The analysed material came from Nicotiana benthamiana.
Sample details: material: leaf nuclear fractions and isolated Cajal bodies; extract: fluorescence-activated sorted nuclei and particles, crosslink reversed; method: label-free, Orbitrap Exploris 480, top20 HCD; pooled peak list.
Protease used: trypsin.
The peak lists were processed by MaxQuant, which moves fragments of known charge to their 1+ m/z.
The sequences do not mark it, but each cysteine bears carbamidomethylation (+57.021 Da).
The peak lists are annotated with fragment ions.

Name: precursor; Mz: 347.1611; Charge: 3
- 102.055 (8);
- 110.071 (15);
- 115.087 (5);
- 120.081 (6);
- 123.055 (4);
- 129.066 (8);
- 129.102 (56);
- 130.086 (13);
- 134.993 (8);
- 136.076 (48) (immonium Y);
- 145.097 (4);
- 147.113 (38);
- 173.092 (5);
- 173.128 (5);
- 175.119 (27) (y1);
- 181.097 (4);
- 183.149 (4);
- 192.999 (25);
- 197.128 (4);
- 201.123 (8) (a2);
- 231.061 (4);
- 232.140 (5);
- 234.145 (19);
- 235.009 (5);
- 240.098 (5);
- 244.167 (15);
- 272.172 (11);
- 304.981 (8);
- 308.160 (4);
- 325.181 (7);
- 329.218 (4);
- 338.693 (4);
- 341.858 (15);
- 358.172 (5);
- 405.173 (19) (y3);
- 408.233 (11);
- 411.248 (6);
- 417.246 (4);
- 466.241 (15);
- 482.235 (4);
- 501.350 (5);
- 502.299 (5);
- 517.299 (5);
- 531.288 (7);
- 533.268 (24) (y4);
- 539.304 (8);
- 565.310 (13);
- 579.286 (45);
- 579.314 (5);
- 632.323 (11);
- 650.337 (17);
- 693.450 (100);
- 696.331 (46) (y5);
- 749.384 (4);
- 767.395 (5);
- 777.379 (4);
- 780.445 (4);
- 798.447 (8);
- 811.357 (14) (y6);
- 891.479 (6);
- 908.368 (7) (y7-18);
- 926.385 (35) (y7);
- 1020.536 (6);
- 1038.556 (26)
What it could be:
- LDDYKDDR 0.99
Chemical formula: C43H66N12O18 | Calculated mass: 1038.4618 Da | Precursor error: -0.3 ppm | Backbone bonds with an ion: 6 of 7 | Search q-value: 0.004 | Precursor neutral mass: 1038.461 Da